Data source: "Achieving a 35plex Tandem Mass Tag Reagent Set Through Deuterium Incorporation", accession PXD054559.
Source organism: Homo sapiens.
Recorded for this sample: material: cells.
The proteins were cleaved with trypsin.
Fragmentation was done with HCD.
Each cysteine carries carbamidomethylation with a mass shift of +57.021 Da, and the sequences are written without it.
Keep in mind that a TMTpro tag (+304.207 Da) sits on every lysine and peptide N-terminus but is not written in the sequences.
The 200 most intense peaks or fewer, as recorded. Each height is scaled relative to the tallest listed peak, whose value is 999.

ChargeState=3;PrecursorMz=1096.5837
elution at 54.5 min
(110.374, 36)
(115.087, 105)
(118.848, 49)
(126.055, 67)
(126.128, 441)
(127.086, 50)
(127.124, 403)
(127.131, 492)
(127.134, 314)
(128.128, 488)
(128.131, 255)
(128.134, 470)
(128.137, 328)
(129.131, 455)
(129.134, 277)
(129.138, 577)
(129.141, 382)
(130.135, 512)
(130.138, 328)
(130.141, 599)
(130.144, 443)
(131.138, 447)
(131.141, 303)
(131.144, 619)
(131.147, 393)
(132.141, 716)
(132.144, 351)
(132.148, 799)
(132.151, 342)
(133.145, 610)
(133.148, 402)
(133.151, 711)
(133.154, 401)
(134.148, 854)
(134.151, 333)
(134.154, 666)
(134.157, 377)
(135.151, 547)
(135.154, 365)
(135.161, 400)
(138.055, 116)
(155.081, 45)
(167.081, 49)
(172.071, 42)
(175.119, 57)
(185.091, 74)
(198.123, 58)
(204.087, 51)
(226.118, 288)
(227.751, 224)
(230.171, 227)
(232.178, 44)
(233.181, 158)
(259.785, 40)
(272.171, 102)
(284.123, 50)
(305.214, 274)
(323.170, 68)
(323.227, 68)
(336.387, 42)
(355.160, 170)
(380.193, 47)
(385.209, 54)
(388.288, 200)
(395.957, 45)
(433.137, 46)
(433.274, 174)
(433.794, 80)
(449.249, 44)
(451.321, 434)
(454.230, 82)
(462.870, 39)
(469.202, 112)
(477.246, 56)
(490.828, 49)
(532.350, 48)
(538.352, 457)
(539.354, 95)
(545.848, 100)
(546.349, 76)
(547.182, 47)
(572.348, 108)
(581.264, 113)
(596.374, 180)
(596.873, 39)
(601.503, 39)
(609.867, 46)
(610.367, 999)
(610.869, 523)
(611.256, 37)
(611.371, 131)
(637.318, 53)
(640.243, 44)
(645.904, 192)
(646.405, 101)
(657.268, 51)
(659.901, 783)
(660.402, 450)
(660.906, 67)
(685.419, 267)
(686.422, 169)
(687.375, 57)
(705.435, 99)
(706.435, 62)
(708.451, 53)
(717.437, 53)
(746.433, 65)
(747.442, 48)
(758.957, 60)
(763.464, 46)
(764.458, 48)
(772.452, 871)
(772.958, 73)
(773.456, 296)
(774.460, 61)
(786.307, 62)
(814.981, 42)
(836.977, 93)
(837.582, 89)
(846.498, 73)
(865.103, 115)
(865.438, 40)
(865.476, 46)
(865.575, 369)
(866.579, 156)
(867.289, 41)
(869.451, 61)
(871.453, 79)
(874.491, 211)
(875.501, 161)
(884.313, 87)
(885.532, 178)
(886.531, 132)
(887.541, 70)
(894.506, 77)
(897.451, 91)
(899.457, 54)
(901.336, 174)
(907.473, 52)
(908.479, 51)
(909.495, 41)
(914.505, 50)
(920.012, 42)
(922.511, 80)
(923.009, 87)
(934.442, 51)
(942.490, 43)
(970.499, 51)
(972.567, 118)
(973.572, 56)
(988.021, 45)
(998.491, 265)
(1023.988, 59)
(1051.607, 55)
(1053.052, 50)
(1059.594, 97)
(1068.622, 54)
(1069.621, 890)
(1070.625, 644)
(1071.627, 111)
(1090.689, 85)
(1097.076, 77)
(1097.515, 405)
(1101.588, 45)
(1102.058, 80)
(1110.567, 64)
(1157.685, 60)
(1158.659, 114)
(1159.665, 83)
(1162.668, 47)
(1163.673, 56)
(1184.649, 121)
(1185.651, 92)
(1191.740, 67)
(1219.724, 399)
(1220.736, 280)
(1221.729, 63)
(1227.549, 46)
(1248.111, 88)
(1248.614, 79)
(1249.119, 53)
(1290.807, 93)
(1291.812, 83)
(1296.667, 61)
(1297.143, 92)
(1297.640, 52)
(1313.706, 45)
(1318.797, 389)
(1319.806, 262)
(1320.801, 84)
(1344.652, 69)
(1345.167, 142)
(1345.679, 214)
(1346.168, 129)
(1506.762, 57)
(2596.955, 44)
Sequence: QKPQEVPQENGMEDPSISFSK (prob. 0.99)
Formula: C125[13C]21H234N30[15N]6O46S
Explained intensity: 78%
Protein match: Nucleolar protein 56 (NOP56, O00567)
Residues: 485-505
Organism: Homo sapiens
Neutral mass: 3286.729 Da
Annotation: 451.321 is y_1+, 538.352 is y_2+, 685.419 is y_3+, 772.452 is y_4+, 885.532 is y_5+, 972.567 is y_6+, 1069.621 is y_7+, 1184.649 is y_8+, 433.274 is b_1+, 865.575 is b_2+, 1090.689 is b_4+, 545.848 is b_4++, 1219.724 is b_5+, 610.367 is b_5++, 1318.797 is b_6+, 659.901 is b_6++, 836.977 is b_9++, 922.511 is b_11++, 1051.607 is y_7-H2O+, 1296.667 is y_9-NH3+, 837.582 is a_2+, 1191.740 is a_5+, 1290.807 is a_6+, 167.081 is int(PS-H2O), 172.071 is int(NG), 185.091 is int(PS), 198.123 is int(PQ-CO), 226.118 is int(PQ), 355.160 is int(PQE), 385.209 is int(PSIS), 433.137 is int(GMED), 454.230 is int(PQEV), 469.202 is int(PQEN), 657.268 is int(PQENGM), 305.214 is whole tag, 126.128 is reporter, 127.124 is reporter, 127.131 is reporter, 127.134 is reporter, 128.128 is reporter, 128.131 is reporter, 128.134 is reporter, 128.137 is reporter, 129.131 is reporter, 129.134 is reporter, 129.138 is reporter, 129.141 is reporter, 130.135 is reporter, 130.138 is reporter, 130.141 is reporter, 130.144 is reporter, 131.138 is reporter, 131.141 is reporter, 131.144 is reporter, 131.147 is reporter, 132.141 is reporter, 132.144 is reporter, 132.148 is reporter, 132.151 is reporter, 133.145 is reporter, 133.148 is reporter, 133.151 is reporter, 133.154 is reporter, 134.148 is reporter, 134.151 is reporter, 134.154 is reporter, 134.157 is reporter, 135.151 is reporter, 135.154 is reporter, 135.161 is reporter, 539.354 is y_2+ 13C, 546.349 is b_4++ 13C, 610.869 is b_5++ 13C, 611.371 is b_5++ 13C2, 660.402 is b_6++ 13C, 660.906 is b_6++ 13C2, 686.422 is y_3+ 13C, 773.456 is y_4+ 13C, 774.460 is y_4+ 13C2, 866.579 is b_2+ 13C, 886.531 is y_5+ 13C, 887.541 is y_5+ 13C2, 923.009 is b_11++ 13C, 973.572 is y_6+ 13C, 1070.625 is y_7+ 13C, 1071.627 is y_7+ 13C2, 1185.651 is y_8+ 13C, 1220.736 is b_5+ 13C, 1221.729 is b_5+ 13C2, 1291.812 is a_6+ 13C, 1319.806 is b_6+ 13C, 1320.801 is b_6+ 13C2